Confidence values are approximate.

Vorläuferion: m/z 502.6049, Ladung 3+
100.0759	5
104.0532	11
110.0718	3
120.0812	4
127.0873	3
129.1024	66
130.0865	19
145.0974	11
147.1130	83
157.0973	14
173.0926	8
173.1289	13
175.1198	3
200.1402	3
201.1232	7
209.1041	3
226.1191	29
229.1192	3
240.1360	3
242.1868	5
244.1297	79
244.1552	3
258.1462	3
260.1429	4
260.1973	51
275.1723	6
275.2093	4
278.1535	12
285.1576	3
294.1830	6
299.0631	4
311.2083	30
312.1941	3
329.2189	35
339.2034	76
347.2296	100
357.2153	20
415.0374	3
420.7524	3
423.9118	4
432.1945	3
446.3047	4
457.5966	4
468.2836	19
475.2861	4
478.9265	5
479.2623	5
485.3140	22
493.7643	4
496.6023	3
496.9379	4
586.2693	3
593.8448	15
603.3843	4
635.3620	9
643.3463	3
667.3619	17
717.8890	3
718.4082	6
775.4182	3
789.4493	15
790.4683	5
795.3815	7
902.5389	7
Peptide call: ATM[Oxidation]GNLIADKEAKK
How sure: near certain
Formula: C63H112N18O22S
Theoretical neutral mass: 1504.7919 Da
Precursor mass error: +0.6 ppm
Explained intensity: 37%
Bonds covered: 10 of 13
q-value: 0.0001
Protein match: Proteasome subunit beta (psmB, Q6LZD4)
Residues: 34-47
Taxon: Methanococcus maripaludis
Observed mass: 1504.793 Da
Identified fragments:
100.0759	5 none
104.0532	11 imm M
110.0718	3 none
120.0812	4 none
127.0873	3 none
129.1024	66 y1-H2O
130.0865	19 y1-NH3
145.0974	11 a2
147.1130	83 y1
157.0973	14 none
173.0926	8 b2
173.1289	13 none
175.1198	3 none
200.1402	3 none
201.1232	7 none
209.1041	3 none
226.1191	29 none
229.1192	3 none
240.1360	3 none
242.1868	5 none
244.1297	79 none
244.1552	3 none
258.1462	3 none
260.1429	4 none
260.1973	51 none
275.1723	6 none
275.2093	4 y2
278.1535	12 none
285.1576	3 internal-GNL
294.1830	6 none
299.0631	4 none
311.2083	30 none
312.1941	3 none
329.2189	35 y3-NH3
339.2034	76 none
347.2296	100 none
357.2153	20 none
415.0374	3 none
420.7524	3 none
423.9118	4 none
432.1945	3 internal-M[Oxidation]GNL
446.3047	4 none
457.5966	4 none
468.2836	19 none
475.2861	4 y4
478.9265	5 y13+++
479.2623	5 y13+++ 13C
485.3140	22 none
493.7643	4 none
496.6023	3 parent-H2O+++
496.9379	4 parent-H2O+++ 13C
586.2693	3 b6-H2O
593.8448	15 y11++
603.3843	4 y5
635.3620	9 y12-CH4SO++
643.3463	3 none
667.3619	17 y12++
717.8890	3 y13++
718.4082	6 y6
775.4182	3 none
789.4493	15 y7
790.4683	5 none
795.3815	7 none
902.5389	7 y8

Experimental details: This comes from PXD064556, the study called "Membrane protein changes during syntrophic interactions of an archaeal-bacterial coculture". Organisms in this study: Nitratidesulfovibrio vulgaris str. Hildenborough and Methanococcus maripaludis S2. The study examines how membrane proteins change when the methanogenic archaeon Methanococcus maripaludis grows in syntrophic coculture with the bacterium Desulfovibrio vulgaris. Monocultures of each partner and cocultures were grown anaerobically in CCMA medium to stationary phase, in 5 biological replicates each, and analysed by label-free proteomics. The sample: treatment: monoculture; material: whole cells; medium: CCMA medium, anaerobic, 37 °C; time: stationary phase. Cleaved with trypsin. Spectra were recorded on Orbitrap Exploris 480 using HCD fragmentation.